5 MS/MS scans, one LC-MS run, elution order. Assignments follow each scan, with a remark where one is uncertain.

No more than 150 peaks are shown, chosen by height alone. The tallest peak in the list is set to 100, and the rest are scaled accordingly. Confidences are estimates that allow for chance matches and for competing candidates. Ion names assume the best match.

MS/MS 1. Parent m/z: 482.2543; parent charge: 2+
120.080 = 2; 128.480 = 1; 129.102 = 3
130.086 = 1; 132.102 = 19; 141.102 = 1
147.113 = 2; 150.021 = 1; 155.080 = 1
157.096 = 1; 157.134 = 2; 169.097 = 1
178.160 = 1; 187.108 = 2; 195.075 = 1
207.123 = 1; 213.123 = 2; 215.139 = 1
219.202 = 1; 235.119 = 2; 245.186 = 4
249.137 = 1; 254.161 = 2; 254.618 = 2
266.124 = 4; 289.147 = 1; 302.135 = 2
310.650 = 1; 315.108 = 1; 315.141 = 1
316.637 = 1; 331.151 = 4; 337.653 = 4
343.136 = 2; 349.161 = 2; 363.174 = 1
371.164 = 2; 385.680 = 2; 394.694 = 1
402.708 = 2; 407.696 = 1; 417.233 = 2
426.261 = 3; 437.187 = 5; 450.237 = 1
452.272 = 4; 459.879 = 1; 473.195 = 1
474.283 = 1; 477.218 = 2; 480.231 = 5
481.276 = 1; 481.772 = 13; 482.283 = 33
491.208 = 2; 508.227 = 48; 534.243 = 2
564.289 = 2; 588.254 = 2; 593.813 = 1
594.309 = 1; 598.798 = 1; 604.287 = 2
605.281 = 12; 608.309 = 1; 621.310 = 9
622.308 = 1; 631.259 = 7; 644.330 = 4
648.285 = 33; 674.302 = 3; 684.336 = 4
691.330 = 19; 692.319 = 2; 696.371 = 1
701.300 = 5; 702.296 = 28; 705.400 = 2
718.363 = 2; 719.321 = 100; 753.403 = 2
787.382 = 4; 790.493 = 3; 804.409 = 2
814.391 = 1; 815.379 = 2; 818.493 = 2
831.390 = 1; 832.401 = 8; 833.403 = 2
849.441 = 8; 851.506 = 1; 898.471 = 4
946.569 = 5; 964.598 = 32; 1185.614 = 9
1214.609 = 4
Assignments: y1 +L 132.102, y2 +I 245.186, b3 +NPH 349.161, b4 +Q 477.218, b5 +G 534.243, b6 +N 648.285, b7 +A 719.321, b8 +I 832.401, b2-NH3 195.075, b3-H2O 331.151, b6-NH3 631.259, b7-NH3 702.296, b8-H2O 814.391, b8-NH3 815.379, b8-H2O 2+ 407.696, a7 691.330, a8 804.409, internal PH-CO 207.123, internal PH 235.119, internal HQ 266.124, internal PHQ 363.174, internal QGNA 371.164, internal HQGN 437.187, internal PHQGNA 605.281, b8 M+1 833.403
Match: NPHQGNAIL [99%]
Precursor error: +0.7 ppm | Share of listed intensity explained: 49%

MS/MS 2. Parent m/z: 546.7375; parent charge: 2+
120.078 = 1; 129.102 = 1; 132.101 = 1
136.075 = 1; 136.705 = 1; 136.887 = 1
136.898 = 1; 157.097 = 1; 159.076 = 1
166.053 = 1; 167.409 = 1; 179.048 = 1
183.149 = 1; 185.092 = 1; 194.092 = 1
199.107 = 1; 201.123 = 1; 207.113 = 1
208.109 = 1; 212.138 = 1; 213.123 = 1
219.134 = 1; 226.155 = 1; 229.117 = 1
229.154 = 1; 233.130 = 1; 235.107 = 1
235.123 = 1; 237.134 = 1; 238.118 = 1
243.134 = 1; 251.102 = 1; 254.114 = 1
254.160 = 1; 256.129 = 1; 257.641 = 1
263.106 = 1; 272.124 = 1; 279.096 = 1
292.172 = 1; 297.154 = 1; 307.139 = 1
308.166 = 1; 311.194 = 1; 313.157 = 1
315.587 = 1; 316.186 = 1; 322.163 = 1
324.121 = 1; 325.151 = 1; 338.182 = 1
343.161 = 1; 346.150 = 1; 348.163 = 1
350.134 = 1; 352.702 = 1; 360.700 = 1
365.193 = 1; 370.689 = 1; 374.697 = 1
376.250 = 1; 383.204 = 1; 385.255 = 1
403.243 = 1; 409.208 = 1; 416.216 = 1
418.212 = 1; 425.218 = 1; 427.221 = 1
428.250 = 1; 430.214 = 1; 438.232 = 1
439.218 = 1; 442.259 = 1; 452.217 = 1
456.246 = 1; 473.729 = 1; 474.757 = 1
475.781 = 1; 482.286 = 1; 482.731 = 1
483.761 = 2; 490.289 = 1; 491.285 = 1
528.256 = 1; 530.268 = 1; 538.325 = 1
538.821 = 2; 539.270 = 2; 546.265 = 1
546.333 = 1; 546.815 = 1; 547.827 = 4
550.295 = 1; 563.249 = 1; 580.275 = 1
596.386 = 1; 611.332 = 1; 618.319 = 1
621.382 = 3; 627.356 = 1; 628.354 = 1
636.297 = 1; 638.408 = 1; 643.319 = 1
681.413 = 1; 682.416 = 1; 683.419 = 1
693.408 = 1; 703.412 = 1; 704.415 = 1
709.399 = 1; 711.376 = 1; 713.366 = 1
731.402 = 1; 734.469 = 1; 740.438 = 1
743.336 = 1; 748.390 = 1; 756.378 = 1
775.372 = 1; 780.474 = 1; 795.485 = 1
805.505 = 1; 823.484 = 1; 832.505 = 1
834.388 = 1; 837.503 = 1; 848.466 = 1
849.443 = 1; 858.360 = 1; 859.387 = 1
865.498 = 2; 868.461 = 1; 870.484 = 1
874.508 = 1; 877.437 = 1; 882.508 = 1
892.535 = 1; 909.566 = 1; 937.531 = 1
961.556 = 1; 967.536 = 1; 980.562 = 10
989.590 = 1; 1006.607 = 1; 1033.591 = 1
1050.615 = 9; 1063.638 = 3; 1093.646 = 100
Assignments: y1 +M(ox) 166.053, y3 +TG 324.121, y4 +K 452.217, y5 +Q 580.275, y6 +Y 743.336, y7 +D 858.360, b2 +SF 235.107, b3 +D 350.134, y2-CH4SO 159.076, y5-NH3 563.249, a2 207.113, imm(F) 120.078, imm(Y) 136.075
Match: SFDYQKTGM(ox) [60%]

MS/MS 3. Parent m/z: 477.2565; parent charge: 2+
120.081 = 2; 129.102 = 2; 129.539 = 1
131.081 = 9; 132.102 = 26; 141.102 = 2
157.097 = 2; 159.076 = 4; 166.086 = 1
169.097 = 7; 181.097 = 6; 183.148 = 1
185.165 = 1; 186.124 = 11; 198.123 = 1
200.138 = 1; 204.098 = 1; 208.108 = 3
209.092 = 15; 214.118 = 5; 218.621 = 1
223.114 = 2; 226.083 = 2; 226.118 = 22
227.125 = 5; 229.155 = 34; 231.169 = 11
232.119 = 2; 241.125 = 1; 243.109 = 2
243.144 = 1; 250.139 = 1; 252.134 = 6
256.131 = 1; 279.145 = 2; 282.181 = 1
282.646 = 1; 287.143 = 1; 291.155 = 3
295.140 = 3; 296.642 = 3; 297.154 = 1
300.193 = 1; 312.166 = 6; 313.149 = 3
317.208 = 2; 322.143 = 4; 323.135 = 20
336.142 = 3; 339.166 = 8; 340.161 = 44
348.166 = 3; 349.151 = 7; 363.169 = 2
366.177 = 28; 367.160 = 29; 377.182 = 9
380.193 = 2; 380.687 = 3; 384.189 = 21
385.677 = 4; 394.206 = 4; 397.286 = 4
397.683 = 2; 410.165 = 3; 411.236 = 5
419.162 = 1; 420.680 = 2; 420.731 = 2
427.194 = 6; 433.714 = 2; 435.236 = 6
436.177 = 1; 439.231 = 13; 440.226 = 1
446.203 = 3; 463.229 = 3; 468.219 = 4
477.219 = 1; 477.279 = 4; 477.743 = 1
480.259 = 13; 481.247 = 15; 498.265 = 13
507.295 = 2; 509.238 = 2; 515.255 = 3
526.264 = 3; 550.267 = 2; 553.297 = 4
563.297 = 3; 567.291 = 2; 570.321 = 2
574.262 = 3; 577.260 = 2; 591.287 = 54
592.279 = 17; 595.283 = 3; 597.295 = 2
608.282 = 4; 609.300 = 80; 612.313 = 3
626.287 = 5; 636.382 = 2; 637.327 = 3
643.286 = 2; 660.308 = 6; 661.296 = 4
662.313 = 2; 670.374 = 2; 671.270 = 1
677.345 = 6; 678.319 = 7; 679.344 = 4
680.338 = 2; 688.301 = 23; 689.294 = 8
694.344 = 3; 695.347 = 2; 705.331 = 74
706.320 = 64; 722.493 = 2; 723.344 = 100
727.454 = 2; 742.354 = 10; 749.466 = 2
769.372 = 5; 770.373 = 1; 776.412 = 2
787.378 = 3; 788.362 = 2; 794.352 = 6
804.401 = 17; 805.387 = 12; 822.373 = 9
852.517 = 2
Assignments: y1 +L 132.102, y2 +V 231.169, y5 +PQN 570.321, b2 +QP 226.118, b3 +A 297.154, b4 +S 384.189, b5 +P 481.247, b6 +Q 609.300, b7 +N 723.344, y5-NH3 553.297, b2-H2O 208.108, b2-NH3 209.092, b3-H2O 279.145, b4-H2O 366.177, b4-NH3 367.160, b5-H2O 463.229, b6-H2O 591.287, b6-NH3 592.279, b7-H2O 705.331, b7-NH3 706.320, b8-H2O 804.401, b8-NH3 805.387, a2 198.123, a7 695.347, internal AS-CO 131.081, internal PA-CO 141.102, internal AS 159.076, internal PA 169.097, internal NV-CO 186.124, internal NV 214.118, internal QN 243.109, internal PAS 256.131, internal SPQ-H2O 295.140, internal SPQ 313.149, internal PQN 340.161, internal SPQN 427.194, internal PQNV 439.231, internal PASPQN 595.283
Match: QPASPQNVL [95%]
Precursor error: +0.7 ppm | Share of listed intensity explained: 65%

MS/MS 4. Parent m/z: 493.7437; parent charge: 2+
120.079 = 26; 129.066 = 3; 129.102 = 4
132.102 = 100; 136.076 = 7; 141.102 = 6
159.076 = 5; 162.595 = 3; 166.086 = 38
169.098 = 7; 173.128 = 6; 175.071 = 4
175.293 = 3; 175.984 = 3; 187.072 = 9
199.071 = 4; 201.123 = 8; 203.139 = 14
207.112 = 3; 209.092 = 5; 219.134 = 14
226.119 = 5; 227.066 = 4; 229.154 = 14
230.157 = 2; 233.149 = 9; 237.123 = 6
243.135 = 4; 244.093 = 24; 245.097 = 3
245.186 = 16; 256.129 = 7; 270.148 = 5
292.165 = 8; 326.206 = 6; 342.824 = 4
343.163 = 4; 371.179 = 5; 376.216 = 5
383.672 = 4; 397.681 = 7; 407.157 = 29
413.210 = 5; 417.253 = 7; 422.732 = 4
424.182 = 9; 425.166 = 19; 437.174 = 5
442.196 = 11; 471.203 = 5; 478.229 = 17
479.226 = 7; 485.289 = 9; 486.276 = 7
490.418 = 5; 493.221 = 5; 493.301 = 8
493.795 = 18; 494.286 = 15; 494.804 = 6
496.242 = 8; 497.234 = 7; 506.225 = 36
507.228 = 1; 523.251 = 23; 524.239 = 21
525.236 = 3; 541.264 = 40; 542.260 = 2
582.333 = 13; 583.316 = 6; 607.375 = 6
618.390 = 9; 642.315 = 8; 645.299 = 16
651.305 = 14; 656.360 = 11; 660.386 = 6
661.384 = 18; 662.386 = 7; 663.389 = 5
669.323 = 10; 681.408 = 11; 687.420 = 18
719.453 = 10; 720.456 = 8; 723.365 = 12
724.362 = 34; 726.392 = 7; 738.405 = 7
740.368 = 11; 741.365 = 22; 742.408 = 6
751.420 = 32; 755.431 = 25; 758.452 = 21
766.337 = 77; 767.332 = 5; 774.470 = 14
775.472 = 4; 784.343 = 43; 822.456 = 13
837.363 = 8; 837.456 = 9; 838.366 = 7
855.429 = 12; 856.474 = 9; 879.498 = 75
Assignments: y1 +L 132.102, y2 +A 203.139, b2 +QP 226.119, b4 +DT 442.196, b5 +V 541.264, b6 +Q 669.323, b7 +D 784.343, b2-NH3 209.092, b4-H2O 424.182, b4-NH3 425.166, b5-H2O 523.251, b5-NH3 524.239, b7-H2O 766.337, internal VQD 343.163
Match: QPDTVQDAL [99%]
Precursor error: +1.2 ppm | Share of listed intensity explained: 28%

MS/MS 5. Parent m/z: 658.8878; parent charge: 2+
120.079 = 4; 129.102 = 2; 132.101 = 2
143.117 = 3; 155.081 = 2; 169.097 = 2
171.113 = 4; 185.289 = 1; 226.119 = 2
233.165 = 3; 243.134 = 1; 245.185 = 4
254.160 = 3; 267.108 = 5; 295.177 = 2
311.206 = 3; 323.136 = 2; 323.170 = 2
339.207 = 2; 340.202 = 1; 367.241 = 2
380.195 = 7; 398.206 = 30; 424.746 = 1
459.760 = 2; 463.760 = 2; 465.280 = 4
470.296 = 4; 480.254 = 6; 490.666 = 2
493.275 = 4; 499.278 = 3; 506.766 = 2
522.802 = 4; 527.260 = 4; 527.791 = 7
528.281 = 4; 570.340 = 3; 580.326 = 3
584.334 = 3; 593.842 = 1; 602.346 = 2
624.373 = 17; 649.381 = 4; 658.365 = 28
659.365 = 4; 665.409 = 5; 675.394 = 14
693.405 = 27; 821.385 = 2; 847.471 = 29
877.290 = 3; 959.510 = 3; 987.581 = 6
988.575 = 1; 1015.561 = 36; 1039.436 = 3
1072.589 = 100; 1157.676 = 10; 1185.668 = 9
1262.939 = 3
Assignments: y1 +L 132.101, y2 +L 245.185, y5 +PAG 470.296, y7 +PG 624.373, y13 2+ 602.346, b3 +LPR 367.241, b7 693.405, b9 +PG 847.471, b11 +PA 1015.561, b12 +G 1072.589, b13 +L 1185.668, y13-NH3 2+ 593.842, b7-H2O 675.394, b10-H2O 2+ 463.760, b11-H2O 2+ 499.278, b12-H2O 2+ 527.791, b12-NH3 2+ 528.281, b13-H2O 2+ 584.334, a7 665.409, a13 1157.676, internal GL-CO 143.117, internal PG 155.081, internal PA 169.097, internal GL 171.113, internal PAG 226.119, internal PR 254.160, internal PGPA 323.170, internal PGPAG 380.195, internal PGPAGL 493.275
Match: LPRPAGTPGPAGLL [99%]
Precursor error: -0.1 ppm | Share of listed intensity explained: 69%

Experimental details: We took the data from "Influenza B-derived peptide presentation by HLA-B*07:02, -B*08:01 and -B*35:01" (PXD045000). Material from Homo sapiens was analysed. Conditions of this sample: strain: C1R.B*07:02; material: B-lymphoblastoid cells; genotype: transfected with HLA-B*07:02; treatment: uninfected; extract: HLA class I peptides immunopurified with W6/32 antibody; fraction: pool 2. A protease was not used on the sample before the peptides were measured. The mass spectrometer was Q Exactive.